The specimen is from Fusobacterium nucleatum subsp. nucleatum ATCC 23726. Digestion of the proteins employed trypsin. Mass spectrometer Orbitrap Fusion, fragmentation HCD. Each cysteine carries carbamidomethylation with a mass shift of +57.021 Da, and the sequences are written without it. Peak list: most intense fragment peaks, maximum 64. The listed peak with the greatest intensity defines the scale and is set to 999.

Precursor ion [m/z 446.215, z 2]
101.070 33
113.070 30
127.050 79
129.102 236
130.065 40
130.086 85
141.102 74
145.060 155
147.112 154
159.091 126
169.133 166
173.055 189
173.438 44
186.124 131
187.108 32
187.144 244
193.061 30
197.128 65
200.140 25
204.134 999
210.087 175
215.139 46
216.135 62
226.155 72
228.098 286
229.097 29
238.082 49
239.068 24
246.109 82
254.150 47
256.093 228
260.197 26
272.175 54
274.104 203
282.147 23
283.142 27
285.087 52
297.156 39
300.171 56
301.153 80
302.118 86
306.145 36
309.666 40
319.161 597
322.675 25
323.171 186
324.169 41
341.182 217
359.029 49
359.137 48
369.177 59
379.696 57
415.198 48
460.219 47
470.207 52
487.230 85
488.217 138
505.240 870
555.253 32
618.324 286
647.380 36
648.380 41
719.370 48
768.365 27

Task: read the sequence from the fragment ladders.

Precursor at m/z 446.215 and 2+, hence neutral mass 890.415 Da.

From the C-terminus, the y series, with water plus one proton (19.018) as its origin:
y1 147.112: +128.094 = K
y2 204.134: +57.022 = G
y3 319.161: +115.027 = D
y4 505.240: +186.079 = W
y5 618.324: +113.084 = L/I
y6 719.370: +101.046 = T
From the final y ion to the whole peptide (MH+): 172.05 = a gap that fits D + G (order open)

From a start of one proton (1.007), the b ions read from the N-terminal end:
b2 173.055: +172.048 = a gap that fits D + G (order open)
b3 274.104: +101.049 = T

Partial sequence: [172.048]TLWDGK. L stands for leucine or isoleucine, which have the same mass.

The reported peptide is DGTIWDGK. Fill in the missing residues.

Gap 172.048 -> DG (172.048)
Whole peptide: calculated 890.413 Da, measured 890.415.

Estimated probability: 0.99
Fragment matches: 129.102 -> y1-H2O | 130.086 -> y1-NH3 | 145.060 -> a2 | 147.112 -> y1 | 159.091 -> imm W | 173.055 -> b2 | 186.124 -> y2-H2O | 187.108 -> y2-NH3 | 187.144 -> int(TI-CO) | 197.128 -> int(TI-H2O) | 204.134 -> y2 | 215.139 -> int(TI) | 246.109 -> a3 | 256.093 -> b3-H2O | 272.175 -> int(IW-CO) | 274.104 -> b3 | 300.171 -> int(IW) | 301.153 -> y3-H2O | 309.666 -> y5 2+ | 319.161 -> y3 | 359.137 -> int(WDG) | 369.177 -> b4-H2O | 379.696 -> y7-H2O 2+ | 415.198 -> int(IWD) | 487.230 -> y4-H2O | 488.217 -> y4-NH3 | 505.240 -> y4 | 555.253 -> b5-H2O | 618.324 -> y5 | 719.370 -> y6